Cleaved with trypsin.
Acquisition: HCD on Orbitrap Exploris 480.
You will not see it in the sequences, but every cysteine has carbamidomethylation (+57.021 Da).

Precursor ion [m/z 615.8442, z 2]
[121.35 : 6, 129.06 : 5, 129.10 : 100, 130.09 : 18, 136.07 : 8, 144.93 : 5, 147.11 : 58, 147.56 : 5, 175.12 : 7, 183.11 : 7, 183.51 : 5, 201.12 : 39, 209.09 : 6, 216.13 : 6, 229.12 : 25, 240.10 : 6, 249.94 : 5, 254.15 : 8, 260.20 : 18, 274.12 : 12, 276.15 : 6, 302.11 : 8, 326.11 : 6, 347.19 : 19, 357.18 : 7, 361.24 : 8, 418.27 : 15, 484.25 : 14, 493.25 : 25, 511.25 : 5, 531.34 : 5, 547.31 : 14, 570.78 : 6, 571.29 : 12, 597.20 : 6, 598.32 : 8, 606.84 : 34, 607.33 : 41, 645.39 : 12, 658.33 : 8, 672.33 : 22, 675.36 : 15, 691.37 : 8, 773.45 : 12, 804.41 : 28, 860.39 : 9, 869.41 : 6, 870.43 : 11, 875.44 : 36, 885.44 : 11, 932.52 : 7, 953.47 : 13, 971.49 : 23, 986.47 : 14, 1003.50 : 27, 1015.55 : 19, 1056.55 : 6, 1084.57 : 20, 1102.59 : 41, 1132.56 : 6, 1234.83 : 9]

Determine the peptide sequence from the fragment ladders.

The precursor at m/z 615.8442, charge 2+, has a neutral mass of 1229.674 Da.

y ladder from the C-terminus, baseline water + proton = 19.018:
y1 147.11: +128.09 = K
y2 260.20: +113.09 = L/I
y3 361.24: +101.04 = T
y4 418.27: +57.03 = G
y5 531.34: +113.07 = L/I
y6 645.39: +114.05 = N
y7 773.45: +128.06 = Q
y9 1015.55: +242.10 = a mass that would fit N + Q
y10 1102.59: +87.04 = S
From the last y ion to the whole peptide (MH+): 128.09 = K

The b series is read from the N-terminus and starts from a proton (1.007):
b2 216.13: +215.12 = a mass that would fit K + S
b 870.43: +654.30 = a gap, left open
b 971.49: +101.06 = T
b 1084.57: +113.08 = L/I
The gap from the last b ion to the whole peptide (MH+, less water) is 128.10, which corresponds to K

Together the steps give KS[242.10]QNLGTLK, with each open stretch written as its mass. Leu and Ile weigh the same, so both are written L.

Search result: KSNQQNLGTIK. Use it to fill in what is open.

The gap of 242.10 is NQ, calculated 242.102.
The whole peptide comes to 1229.673 Da, against 1229.674 measured.

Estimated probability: 0.99
Peak labels: {"129.10": "y1-H2O+", "147.11": "y1+", "1102.59": "y10+", "607.33": "precursor-NH3++", "606.84": "precursor-H2O++", "971.49": "b9+", "1084.57": "b10+", "1015.55": "y9+", "130.09": "y1-NH3+", "260.20": "y2+", "418.27": "y4+", "484.25": "int(QQNL)", "953.47": "b9-H2O+", "645.39": "y6+", "773.45": "y7+", "870.43": "b8+", "361.24": "y3+", "216.13": "b2+", "531.34": "y5+"}